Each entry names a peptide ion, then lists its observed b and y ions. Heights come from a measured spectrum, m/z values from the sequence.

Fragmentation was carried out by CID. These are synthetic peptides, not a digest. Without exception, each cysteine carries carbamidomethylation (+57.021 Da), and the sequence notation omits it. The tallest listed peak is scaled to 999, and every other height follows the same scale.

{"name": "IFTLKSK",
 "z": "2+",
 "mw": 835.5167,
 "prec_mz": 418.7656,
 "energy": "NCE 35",
 "productMz": [147.113, 234.145, 238.166, 261.160, 288.689, 302.197, 345.713, 362.207, 362.224, 362.240, 475.292, 475.324, 576.372, 603.386, 690.419, 723.440],
 "intensity": [19, 97, 1, 261, 28, 3, 13, 168, 168, 168, 105, 105, 999, 14, 33, 151],
 "annotation": ["y(1)", "y(2)", "y(4)^2", "b(2)", "y(5)^2", "b(5)^2", "b(6)^2", "b(3)", "y(6)^2", "y(3)", "b(4)", "y(4)", "y(5)", "b(5)", "b(6)", "y(6)"]}

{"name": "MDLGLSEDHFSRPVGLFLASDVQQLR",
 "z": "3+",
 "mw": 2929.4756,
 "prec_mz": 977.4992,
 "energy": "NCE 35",
 "productMz": [288.203, 322.198, 360.159, 379.711, 416.262, 417.180, 423.227, 499.716, 530.264, 544.320, 573.250, 588.822, 617.296, 643.389, 645.364, 673.875, 694.817, 723.409, 743.343, 746.339, 758.416, 771.936, 792.877, 821.388, 845.448, 861.366, 877.930, 893.502, 916.485, 951.464, 967.036, 998.425, 1008.006, 1029.569, 1087.041, 1145.493, 1176.637, 1194.089, 1232.525, 1257.659, 1258.118, 1289.721, 1346.743, 1388.626, 1445.811, 1485.679, 1542.864, 1584.748, 1641.769, 1754.853],
 "intensity": [25, 8, 55, 12, 112, 125, 23, 9, 117, 119, 20, 33, 61, 776, 62, 9, 330, 24, 162, 116, 237, 170, 504, 189, 834, 192, 819, 885, 999, 978, 542, 184, 777, 589, 130, 375, 590, 122, 91, 352, 352, 136, 358, 198, 63, 7, 287, 66, 5, 11],
 "annotation": ["y(2)", "y(5)^2", "b(3)", "y(6)^2", "y(3)", "b(4)", "y(7)^2", "b(9)^2", "b(5)", "y(4)", "b(10)^2", "y(10)^2", "b(6)", "y(5)", "y(11)^2", "y(12)^2", "b(12)^2", "y(13)^2", "b(13)^2", "b(7)", "y(6)", "y(14)^2", "b(14)^2", "b(15)^2", "y(7)", "b(8)", "b(16)^2", "y(16)^2", "y(8)", "b(17)^2", "y(17)^2", "b(9)", "b(18)^2", "y(9)", "b(20)^2", "b(10)", "y(10)", "b(22)^2", "b(11)", "y(22)^2", "b(23)^2", "y(11)", "y(12)", "b(12)", "y(13)", "b(13)", "y(14)", "b(14)", "b(15)", "b(16)"]}

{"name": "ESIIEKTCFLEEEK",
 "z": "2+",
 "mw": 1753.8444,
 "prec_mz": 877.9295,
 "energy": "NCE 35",
 "productMz": [276.155, 330.166, 401.221, 405.198, 443.250, 481.237, 534.241, 572.293, 592.287, 611.313, 647.325, 656.808, 700.388, 713.350, 740.355, 769.892, 794.393, 801.435, 804.877, 813.408, 954.424, 961.466, 1055.471, 1108.534, 1183.566, 1221.618, 1312.609, 1350.661, 1425.693, 1479.704, 1538.777, 1608.746, 1625.809],
 "intensity": [55, 83, 12, 54, 38, 3, 154, 81, 109, 12, 163, 85, 39, 169, 21, 157, 168, 122, 41, 291, 328, 42, 999, 52, 638, 89, 568, 94, 167, 118, 6, 100, 3],
 "annotation": ["y(2)", "b(3)", "b(7)^2", "y(3)", "b(4)", "b(8)^2", "y(4)", "b(5)", "y(9)^2", "b(10)^2", "y(5)", "y(10)^2", "b(6)", "y(11)^2", "b(12)^2", "y(12)^2", "y(6)", "b(7)", "b(13)^2", "y(13)^2", "y(7)", "b(8)", "y(8)", "b(9)", "y(9)", "b(10)", "y(10)", "b(11)", "y(11)", "b(12)", "y(12)", "b(13)", "y(13)"]}

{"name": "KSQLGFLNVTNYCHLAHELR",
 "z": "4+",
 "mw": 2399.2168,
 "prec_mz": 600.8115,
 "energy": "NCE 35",
 "productMz": [175.119, 185.440, 209.119, 209.126, 216.134, 229.142, 246.813, 277.656, 288.203, 292.500, 313.174, 331.187, 344.193, 345.843, 387.729, 400.198, 417.246, 438.212, 438.246, 444.751, 457.277, 471.895, 494.285, 504.917, 514.298, 518.261, 542.932, 544.809, 554.305, 580.626, 592.635, 616.314, 625.342, 629.649, 648.656, 656.814, 661.367, 683.362, 686.351, 705.014, 707.338, 738.426, 742.709, 756.872, 758.048, 763.377, 774.451, 813.894, 831.906, 870.436, 875.485, 888.448, 888.494, 923.967, 972.481, 987.562, 992.497, 1029.023, 1035.515, 1057.018, 1088.610, 1113.560, 1198.579, 1202.653, 1312.621, 1365.716],
 "intensity": [9, 12, 6, 6, 27, 18, 6, 15, 31, 6, 22, 22, 20, 9, 39, 27, 55, 104, 104, 64, 68, 328, 195, 105, 87, 103, 186, 141, 104, 137, 494, 27, 62, 25, 69, 468, 268, 35, 59, 30, 999, 43, 26, 419, 273, 47, 149, 636, 15, 69, 37, 245, 245, 13, 66, 71, 3, 29, 8, 5, 13, 1, 1, 2, 2, 1],
 "annotation": ["y(1)", "y(4)^3", "y(5)^3", "y(3)^2", "b(2)", "b(4)^2", "y(6)^3", "y(4)^2", "y(2)", "y(7)^3", "y(5)^2", "b(6)^2", "b(3)", "y(8)^3", "b(7)^2", "y(9)^3", "y(3)", "y(10)^3", "y(7)^2", "b(8)^2", "b(4)", "y(11)^3", "b(9)^2", "y(12)^3", "b(5)", "y(8)^2", "y(13)^3", "b(10)^2", "y(4)", "y(14)^3", "b(15)^3", "b(16)^3", "y(5)", "y(15)^3", "y(16)^3", "y(10)^2", "b(6)", "b(12)^2", "y(17)^3", "b(18)^3", "y(11)^2", "y(6)", "b(19)^3", "y(12)^2", "y(19)^3", "b(13)^2", "b(7)", "y(13)^2", "b(14)^2", "y(14)^2", "y(7)", "b(15)^2", "b(8)", "b(16)^2", "y(16)^2", "b(9)", "b(17)^2", "y(17)^2", "y(8)", "b(18)^2", "b(10)", "b(19)^2", "y(9)", "b(11)", "y(10)", "b(12)"]}

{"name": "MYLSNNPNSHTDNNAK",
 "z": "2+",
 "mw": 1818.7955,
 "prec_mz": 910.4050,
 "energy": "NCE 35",
 "productMz": [295.111, 332.193, 408.195, 443.704, 446.236, 495.227, 500.726, 549.252, 561.263, 579.753, 606.274, 609.270, 630.277, 662.310, 663.295, 706.811, 723.313, 763.353, 799.369, 820.366, 837.352, 844.885, 886.401, 934.409, 1000.444, 1021.441, 1097.497, 1158.500, 1211.540, 1259.547, 1325.583, 1374.574, 1412.615, 1488.617, 1525.699, 1602.660, 1673.697, 1688.762],
 "intensity": [50, 26, 76, 3, 180, 19, 2, 22, 101, 5, 33, 40, 21, 259, 102, 490, 146, 575, 175, 56, 122, 85, 170, 2, 101, 23, 999, 119, 256, 91, 123, 270, 137, 33, 16, 49, 24, 7],
 "annotation": ["b(2)", "y(3)", "b(3)", "y(8)^2", "y(4)", "b(4)", "y(9)^2", "y(10)^2", "y(5)", "b(10)^2", "y(11)^2", "b(5)", "b(11)^2", "y(6)", "y(12)^2", "y(13)^2", "b(6)", "y(14)^2", "y(7)", "b(7)", "b(15)^2", "y(15)^2", "y(8)", "b(8)", "y(9)", "b(9)", "y(10)", "b(10)", "y(11)", "b(11)", "y(12)", "b(12)", "y(13)", "b(13)", "y(14)", "b(14)", "b(15)", "y(15)"]}